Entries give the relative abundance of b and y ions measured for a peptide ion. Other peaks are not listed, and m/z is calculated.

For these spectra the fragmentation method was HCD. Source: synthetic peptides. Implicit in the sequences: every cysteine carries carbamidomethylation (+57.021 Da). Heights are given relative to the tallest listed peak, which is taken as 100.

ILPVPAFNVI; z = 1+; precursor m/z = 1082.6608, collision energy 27
mass=227.1754, height=6 [b(2)]; mass=231.1703, height=1 [y(2)]; mass=324.2282, height=10 [b(3)]; mass=345.2133, height=1 [y(3)]; mass=423.2966, height=5 [b(4)]; mass=492.2816, height=3 [y(4)]; mass=520.3494, height=1 [b(5)]; mass=591.3865, height=3 [b(6)]; mass=660.3715, height=100 [y(6)]; mass=738.4549, height=6 [b(7)]
mass=759.4399, height=2 [y(7)]; mass=852.4978, height=4 [b(8)]; mass=856.4927, height=36 [y(8)]; mass=951.5662, height=6 [b(9)]; mass=969.5768, height=3 [y(9)]

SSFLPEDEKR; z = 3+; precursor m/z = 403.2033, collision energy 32
mass=152.1106, height=1 [y(2)^2]; mass=175.0713, height=13 [b(2)]; mass=175.1190, height=16 [y(1)]; mass=216.6319, height=1 [y(3)^2]; mass=274.1454, height=1 [y(4)^2]; mass=303.2139, height=16 [y(2)]; mass=322.1397, height=1 [b(3)]; mass=338.6667, height=1 [y(5)^2]; mass=387.1931, height=100 [y(6)^2]; mass=432.2565, height=12 [y(3)]
mass=435.2238, height=1 [b(4)]; mass=443.7351, height=7 [y(7)^2]; mass=547.2834, height=25 [y(4)]; mass=676.3260, height=31 [y(5)]; mass=773.3788, height=60 [y(6)]; mass=886.4629, height=2 [y(7)]

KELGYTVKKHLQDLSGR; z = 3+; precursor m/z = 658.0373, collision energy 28
mass=175.1190, height=9 [y(1)]; mass=258.1448, height=11 [b(2)]; mass=319.1725, height=6 [y(3)]; mass=371.2289, height=14 [b(3)]; mass=428.2504, height=3 [b(4)]; mass=432.2565, height=27 [y(4)]; mass=463.2462, height=46 [y(8)^2]; mass=524.3135, height=5 [b(9)^2]; mass=527.2936, height=17 [y(9)^2]; mass=547.2834, height=14 [y(5)]
mass=591.3411, height=19 [y(10)^2]; mass=592.8430, height=11 [b(10)^2]; mass=640.8753, height=14 [y(11)^2]; mass=649.3850, height=21 [b(11)^2]; mass=675.3420, height=41 [y(6)]; mass=691.3992, height=26 [y(12)^2]; mass=692.3614, height=4 [b(6)]; mass=713.4142, height=5 [b(12)^2]; mass=770.9277, height=11 [b(13)^2]; mass=772.9308, height=18 [y(13)^2]
mass=788.4261, height=39 [y(7)]; mass=791.4298, height=7 [b(7)]; mass=801.4415, height=64 [y(14)^2]; mass=857.9836, height=100 [y(15)^2]; mass=899.4965, height=4 [b(16)^2]; mass=919.5247, height=8 [b(8)]; mass=922.5049, height=68 [y(16)^2]; mass=925.4850, height=36 [y(8)]; mass=1047.6198, height=8 [b(9)]; mass=1053.5800, height=16 [y(9)]
mass=1181.6749, height=8 [y(10)]

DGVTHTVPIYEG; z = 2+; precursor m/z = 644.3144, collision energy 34
mass=205.0819, height=21 [y(2)]; mass=272.1241, height=7 [b(3)]; mass=368.1452, height=21 [y(3)]; mass=404.2034, height=25 [b(8)^2]; mass=510.2307, height=18 [b(5)]; mass=578.2820, height=10 [y(5)]; mass=611.2784, height=54 [b(6)]; mass=710.3468, height=100 [b(7)]; mass=807.3995, height=17 [b(8)]; mass=920.4836, height=75 [b(9)]
mass=1083.5470, height=10 [b(10)]

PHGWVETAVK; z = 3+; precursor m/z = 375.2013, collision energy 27
mass=147.1128, height=68 [y(1)]; mass=209.6366, height=9 [y(4)^2]; mass=235.1190, height=48 [b(2)]; mass=239.6135, height=16 [b(4)^2]; mass=246.1812, height=53 [y(2)]; mass=292.1404, height=29 [b(3)]; mass=317.2183, height=29 [y(3)]; mass=418.2660, height=100 [y(4)]; mass=478.2197, height=91 [b(4)]; mass=547.3086, height=79 [y(5)]
mass=577.2881, height=39 [b(5)]; mass=646.3770, height=14 [y(6)]; mass=706.3307, height=7 [b(6)]

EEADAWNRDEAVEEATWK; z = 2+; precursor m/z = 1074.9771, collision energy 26
mass=333.1921, height=48 [y(2)]; mass=434.2398, height=30 [y(3)]; mass=505.2769, height=22 [y(4)]; mass=634.3195, height=27 [y(5)]; mass=763.3621, height=16 [y(6)]; mass=822.8423, height=16 [b(14)^2]; mass=852.9025, height=100 [y(14)^2]; mass=945.9345, height=29 [y(16)^2]; mass=1010.4557, height=17 [y(17)^2]; mass=1087.4440, height=14 [b(9)]
mass=1386.5920, height=38 [b(12)]; mass=1515.6346, height=26 [b(13)]; mass=1644.6772, height=37 [b(14)]; mass=1715.7144, height=20 [b(15)]; mass=1816.7621, height=41 [b(16)]

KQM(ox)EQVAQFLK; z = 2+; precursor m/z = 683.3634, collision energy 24
mass=147.1128, height=39 [y(1)]; mass=257.1608, height=10 [b(2)]; mass=260.1969, height=35 [y(2)]; mass=380.6866, height=3 [b(6)^2]; mass=404.1962, height=7 [b(3)]; mass=407.2653, height=31 [y(3)]; mass=416.2051, height=8 [b(7)^2]; mass=480.2344, height=24 [b(8)^2]; mass=533.2388, height=13 [b(4)]; mass=535.3239, height=19 [y(4)]
mass=553.7686, height=38 [b(9)^2]; mass=555.2866, height=3 [y(9)^2]; mass=606.3610, height=42 [y(5)]; mass=610.3106, height=55 [b(10)^2]; mass=619.3159, height=100 [y(10)^2]; mass=661.2974, height=6 [b(5)]; mass=705.4294, height=18 [y(6)]; mass=760.3658, height=27 [b(6)]; mass=831.4029, height=23 [b(7)]; mass=833.4880, height=19 [y(7)]
mass=959.4615, height=41 [b(8)]; mass=962.5306, height=18 [y(8)]; mass=1106.5299, height=40 [b(9)]; mass=1109.5659, height=46 [y(9)]; mass=1219.6140, height=41 [b(10)]; mass=1237.6245, height=31 [y(10)]

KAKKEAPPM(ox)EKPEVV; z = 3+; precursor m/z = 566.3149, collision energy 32
mass=118.0863, height=41 [y(1)]; mass=200.1394, height=9 [b(2)]; mass=217.1547, height=23 [y(2)]; mass=328.2343, height=10 [b(3)]; mass=328.7081, height=13 [b(6)^2]; mass=377.2345, height=81 [b(7)^2]; mass=425.7609, height=18 [b(8)^2]; mass=443.2500, height=22 [y(4)]; mass=456.3293, height=7 [b(4)]; mass=472.7415, height=14 [y(8)^2]
mass=499.2786, height=18 [b(9)^2]; mass=521.2679, height=100 [y(9)^2]; mass=556.7864, height=4 [y(10)^2]; mass=563.7999, height=17 [b(10)^2]; mass=571.3450, height=8 [y(5)]; mass=585.3719, height=7 [b(5)]; mass=627.8474, height=23 [b(11)^2]; mass=656.4090, height=74 [b(6)]; mass=685.3552, height=8 [y(12)^2]; mass=700.3876, height=16 [y(6)]
mass=740.8951, height=62 [b(13)^2]; mass=749.4027, height=22 [y(13)^2]; mass=753.4617, height=11 [b(7)]; mass=784.9213, height=35 [y(14)^2]; mass=790.4293, height=68 [b(14)^2]; mass=847.4230, height=15 [y(7)]; mass=944.4758, height=48 [y(8)]; mass=1041.5286, height=8 [y(9)]; mass=1126.5925, height=5 [b(10)]

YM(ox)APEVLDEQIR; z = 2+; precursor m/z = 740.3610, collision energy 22
mass=175.1190, height=5 [y(1)]; mass=288.2030, height=2 [y(2)]; mass=311.1060, height=69 [b(2)]; mass=382.1431, height=80 [b(3)]; mass=416.2616, height=3 [y(3)]; mass=479.1959, height=1 [b(4)]; mass=545.3042, height=8 [y(4)]; mass=549.7931, height=19 [y(9)^2]; mass=585.3117, height=42 [y(10)^2]; mass=608.2385, height=4 [b(5)]
mass=658.8294, height=7 [y(11)^2]; mass=660.3311, height=16 [y(5)]; mass=707.3069, height=12 [b(6)]; mass=773.4152, height=23 [y(6)]; mass=820.3909, height=7 [b(7)]; mass=872.4836, height=8 [y(7)]; mass=935.4179, height=3 [b(8)]; mass=1001.5262, height=4 [y(8)]; mass=1064.4604, height=1 [b(9)]; mass=1098.5790, height=100 [y(9)]
mass=1169.6161, height=69 [y(10)]; mass=1192.5190, height=1 [b(10)]; mass=1305.6031, height=2 [b(11)]; mass=1316.6515, height=1 [y(11)]

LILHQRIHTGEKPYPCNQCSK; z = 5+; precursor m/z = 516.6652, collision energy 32
mass=147.1128, height=100 [y(1)]; mass=227.1754, height=93 [b(2)]; mass=234.1448, height=49 [y(2)]; mass=381.2427, height=22 [b(6)^2]; mass=394.1755, height=94 [y(3)]; mass=447.1838, height=69 [y(7)^2]; mass=506.3141, height=19 [b(8)^2]; mass=522.2341, height=44 [y(4)]; mass=562.9861, height=62 [b(14)^3]; mass=636.2770, height=70 [y(5)]
mass=701.6668, height=66 [y(17)^3]; mass=747.3531, height=36 [y(18)^3]; mass=893.3604, height=72 [y(7)]; mass=1153.4764, height=16 [y(9)]

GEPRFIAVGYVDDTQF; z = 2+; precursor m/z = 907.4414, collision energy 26
mass=166.0863, height=5 [y(1)]; mass=187.0713, height=4 [b(2)]; mass=294.1448, height=35 [y(2)]; mass=395.1925, height=14 [y(3)]; mass=440.2252, height=6 [b(4)]; mass=464.2560, height=2 [b(9)^2]; mass=510.2195, height=4 [y(4)]; mass=545.7877, height=13 [b(10)^2]; mass=587.2936, height=6 [b(5)]; mass=595.3218, height=9 [b(11)^2]
mass=625.2464, height=10 [y(5)]; mass=652.8353, height=5 [b(12)^2]; mass=700.3777, height=42 [b(6)]; mass=710.3488, height=9 [b(13)^2]; mass=724.3148, height=11 [y(6)]; mass=760.8726, height=31 [b(14)^2]; mass=771.4148, height=39 [b(7)]; mass=814.4094, height=38 [y(14)^2]; mass=824.9019, height=26 [b(15)^2]; mass=870.4832, height=100 [b(8)]
mass=887.3781, height=3 [y(7)]; mass=927.5047, height=18 [b(9)]; mass=944.3996, height=18 [y(8)]; mass=1043.4680, height=10 [y(9)]; mass=1090.5680, height=49 [b(10)]; mass=1114.5051, height=9 [y(10)]; mass=1189.6365, height=54 [b(11)]; mass=1304.6633, height=19 [b(12)]; mass=1419.6903, height=21 [b(13)]; mass=1520.7380, height=25 [b(14)]
mass=1627.8115, height=2 [y(14)]

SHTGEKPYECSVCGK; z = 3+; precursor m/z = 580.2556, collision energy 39
mass=147.1128, height=18 [y(1)]; mass=204.1343, height=22 [y(2)]; mass=225.0982, height=100 [b(2)]; mass=326.1459, height=14 [b(3)]; mass=364.1649, height=56 [y(3)]; mass=463.2333, height=11 [y(4)]; mass=512.2100, height=5 [b(5)]; mass=550.2654, height=10 [y(5)]; mass=614.2784, height=6 [y(10)^2]; mass=707.3105, height=7 [y(12)^2]
mass=839.3386, height=18 [y(7)]; mass=1002.4019, height=13 [y(8)]; mass=1099.4547, height=36 [y(9)]

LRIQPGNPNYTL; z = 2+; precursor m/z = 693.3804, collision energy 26
mass=132.1019, height=3 [y(1)]; mass=233.1496, height=40 [y(2)]; mass=270.1924, height=4 [b(2)]; mass=383.2765, height=3 [b(3)]; mass=390.2298, height=6 [b(7)^2]; mass=396.2129, height=5 [y(3)]; mass=438.7561, height=4 [b(8)^2]; mass=495.7776, height=20 [b(9)^2]; mass=510.2558, height=1 [y(4)]; mass=511.3351, height=77 [b(4)]
mass=577.3093, height=66 [b(10)^2]; mass=607.3086, height=30 [y(5)]; mass=627.8331, height=28 [b(11)^2]; mass=665.4093, height=7 [b(6)]; mass=721.3515, height=2 [y(6)]; mass=779.4523, height=100 [b(7)]; mass=875.4258, height=31 [y(8)]; mass=990.5479, height=42 [b(9)]; mass=1003.4843, height=1 [y(9)]; mass=1153.6113, height=37 [b(10)]
mass=1254.6589, height=2 [b(11)]